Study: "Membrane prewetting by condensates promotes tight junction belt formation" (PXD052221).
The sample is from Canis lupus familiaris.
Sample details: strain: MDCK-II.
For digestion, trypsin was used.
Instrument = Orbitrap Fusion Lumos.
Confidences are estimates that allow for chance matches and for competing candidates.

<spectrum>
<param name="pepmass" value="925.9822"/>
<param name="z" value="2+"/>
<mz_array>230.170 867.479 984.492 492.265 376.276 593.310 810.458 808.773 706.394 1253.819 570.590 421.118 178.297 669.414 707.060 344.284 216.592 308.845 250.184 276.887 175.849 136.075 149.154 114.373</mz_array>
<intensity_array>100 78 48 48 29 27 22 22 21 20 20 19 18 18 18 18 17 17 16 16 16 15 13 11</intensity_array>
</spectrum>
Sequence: [TMT6plex]-FDTLYDGPSYSK[TMT6plex]
ID confidence: very strong
PTMs: a TMT 6/10/11-plex tag on the N-terminus and a TMT 6/10/11-plex tag on K12
Chemical formula: C80[13C]8H129N15[15N]2O26
Calculated monoisotopic mass: 1849.9504 Da
Precursor mass error: -0.3 ppm
Cleavages seen: 6 of 11
Protein's organism: Canis lupus
Neutral mass: 1849.950 Da
Order taken from the database: F1-D2, Y5-D6, P8-S11
Peak annotations:
230.170: cleaved tag
867.479: y6
984.492: b6
492.265: b2
376.276: y1
593.310: b3
810.458: y5
706.394: b4
136.075: Y immonium